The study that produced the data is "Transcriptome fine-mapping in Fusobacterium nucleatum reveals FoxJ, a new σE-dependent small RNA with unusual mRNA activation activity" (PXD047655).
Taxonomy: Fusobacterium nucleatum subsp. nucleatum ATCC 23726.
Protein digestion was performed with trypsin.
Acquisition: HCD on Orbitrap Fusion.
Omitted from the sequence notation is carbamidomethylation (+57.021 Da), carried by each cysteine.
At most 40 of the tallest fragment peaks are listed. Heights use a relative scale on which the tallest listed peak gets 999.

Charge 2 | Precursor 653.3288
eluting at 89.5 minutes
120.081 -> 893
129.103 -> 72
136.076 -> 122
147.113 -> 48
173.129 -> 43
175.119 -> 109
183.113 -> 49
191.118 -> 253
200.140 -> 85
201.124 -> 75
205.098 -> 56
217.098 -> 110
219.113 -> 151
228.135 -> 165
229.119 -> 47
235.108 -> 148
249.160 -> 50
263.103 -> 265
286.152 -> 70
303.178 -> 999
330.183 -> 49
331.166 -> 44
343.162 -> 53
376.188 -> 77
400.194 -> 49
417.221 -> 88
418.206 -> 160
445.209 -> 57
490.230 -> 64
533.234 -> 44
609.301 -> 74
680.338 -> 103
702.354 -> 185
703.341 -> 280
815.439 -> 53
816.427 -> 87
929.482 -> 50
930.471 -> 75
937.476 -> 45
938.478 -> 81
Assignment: FDLNIGLDN(deam)QR 45%; else FDLNLGLDN(deam)QR 45%; else FDLNIGIDN(deam)QR 10%
I/L variants: identical fragment masses.
Precursor neutral mass: 1304.643 Da
Fragment assignments, taking the likeliest candidate: 303.178 [y2], 120.081 [immonium F], 703.341 [y6], 263.103 [b2], 228.135 [internal LN], 418.206 [y3], 235.108 [a2], 175.119 [y1], 816.427 [y7], 200.140 [internal LN-CO], 376.188 [b3], 930.471 [y8], 201.124 [internal DL-CO], 286.152 [y2-NH3], 490.230 [b4], 343.162 [internal DLN], 400.194 [y3-H2O], 229.119 [internal DL], 533.234 [y4]